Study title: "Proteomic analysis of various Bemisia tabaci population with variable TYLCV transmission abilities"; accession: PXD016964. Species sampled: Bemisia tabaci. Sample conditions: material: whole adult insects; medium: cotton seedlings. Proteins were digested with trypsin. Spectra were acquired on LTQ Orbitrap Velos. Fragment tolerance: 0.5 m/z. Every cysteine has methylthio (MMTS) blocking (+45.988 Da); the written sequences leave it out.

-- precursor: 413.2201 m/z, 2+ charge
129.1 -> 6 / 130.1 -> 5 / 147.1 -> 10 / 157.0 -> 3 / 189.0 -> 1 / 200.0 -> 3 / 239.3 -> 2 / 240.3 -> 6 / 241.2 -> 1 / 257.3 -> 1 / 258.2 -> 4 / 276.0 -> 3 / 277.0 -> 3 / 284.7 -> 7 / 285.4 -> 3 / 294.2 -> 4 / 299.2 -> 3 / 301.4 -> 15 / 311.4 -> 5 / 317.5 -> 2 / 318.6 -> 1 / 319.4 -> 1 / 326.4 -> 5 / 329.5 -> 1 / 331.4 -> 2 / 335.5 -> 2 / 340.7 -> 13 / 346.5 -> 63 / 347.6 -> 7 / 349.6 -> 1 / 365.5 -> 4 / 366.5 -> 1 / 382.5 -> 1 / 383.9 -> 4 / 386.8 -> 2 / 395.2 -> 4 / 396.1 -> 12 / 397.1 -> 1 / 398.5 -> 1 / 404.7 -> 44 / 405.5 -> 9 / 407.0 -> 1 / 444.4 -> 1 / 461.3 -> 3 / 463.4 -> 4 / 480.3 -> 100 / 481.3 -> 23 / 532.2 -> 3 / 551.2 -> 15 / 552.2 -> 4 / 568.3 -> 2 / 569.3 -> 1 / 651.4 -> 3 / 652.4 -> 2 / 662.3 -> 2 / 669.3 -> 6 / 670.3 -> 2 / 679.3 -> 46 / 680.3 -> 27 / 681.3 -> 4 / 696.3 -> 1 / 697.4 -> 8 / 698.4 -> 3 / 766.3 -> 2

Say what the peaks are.
m/z 480.3: b_4
m/z 679.3: b_6
m/z 680.3: b_6 M+1
m/z 481.3: b_4 M+1
m/z 551.2: b_5
m/z 147.1: y_1
m/z 669.3: y_6
m/z 294.2: b_2
m/z 552.2: b_5 M+1
m/z 461.3: y_4
m/z 670.3: y_6 M+1

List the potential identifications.
RHADAQK
Certainty: high

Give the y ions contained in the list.
y1, y4 and y6.

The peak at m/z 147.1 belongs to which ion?
The peak at m/z 147.1 comes from y_1, that is, the last residue (K), charge 1+.